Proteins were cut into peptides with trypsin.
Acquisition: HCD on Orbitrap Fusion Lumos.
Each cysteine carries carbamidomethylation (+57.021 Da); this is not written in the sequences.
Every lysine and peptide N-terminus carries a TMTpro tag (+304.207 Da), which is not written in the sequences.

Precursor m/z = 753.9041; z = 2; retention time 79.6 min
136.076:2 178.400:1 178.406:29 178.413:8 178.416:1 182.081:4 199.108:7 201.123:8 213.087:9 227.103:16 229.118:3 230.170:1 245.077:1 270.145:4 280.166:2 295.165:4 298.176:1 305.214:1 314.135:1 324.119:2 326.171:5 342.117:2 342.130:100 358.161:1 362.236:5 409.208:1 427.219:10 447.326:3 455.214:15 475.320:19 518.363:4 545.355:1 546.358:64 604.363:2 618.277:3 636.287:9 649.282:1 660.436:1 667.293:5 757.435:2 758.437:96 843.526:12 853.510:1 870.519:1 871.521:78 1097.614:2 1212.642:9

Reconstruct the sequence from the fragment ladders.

The precursor ion (m/z 753.9041, charge 2+) has a neutral mass of 1505.794 Da.

Here is the y series, read from the C-terminus and starting from water plus a proton (19.018):
y1 182.081: +163.063 = Y
y2 295.165: +113.084 = L/I
y? 636.287: +341.122 = a gap that this step does not resolve
Remaining mass between the last y ion and MH+: 870.51 = a gap that this step does not resolve

b series, N-terminal residue first, counted from a proton (1.007):
b1 362.236: +361.229 = G with the terminal +304.21
b2 475.320: +113.084 = L/I
b3 546.358: +71.038 = A
b5 758.437: +212.079 = a gap, perhaps D + P
b6 871.521: +113.084 = L/I
b8 1097.614: +226.093 = a gap, perhaps E + P
b9 1212.642: +115.028 = D
How far from the last b ion to MH+ minus water? 276.15 = a gap, perhaps L/I + Y

What the steps support is GLA<212.079>L<226.093>DLY; they leave the rest open. L = Leu or Ile.

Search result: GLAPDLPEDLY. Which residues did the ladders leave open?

PD accounts for the 212.079 gap (calc. 212.080).
PE accounts for the 226.093 gap (calc. 226.095).
Calculated mass 1505.794 Da; observed 1505.794 Da.

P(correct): 99%
Marked peaks: Y immonium = 136.076; y1 = 182.081; int. PE-CO = 199.108; int. DL-CO = 201.123; int. PD = 213.087; int. PE = 227.103; int. DL = 229.118; int. ED = 245.077; y2 = 295.165; cleaved tag = 305.214; int. PED-H2O = 324.119; int. PDL = 326.171; int. PED = 342.130; int. EDL = 358.161; b1 = 362.236; a2 = 447.326; int. DLPE = 455.214; b2 = 475.320; a3 = 518.363; b3 = 546.358; y5-H2O = 618.277; y5 = 636.287; int. PDLPED = 667.293; b5 = 758.437; a6 = 843.526; b6-H2O = 853.510; b6 = 871.521; b8 = 1097.614; b9 = 1212.642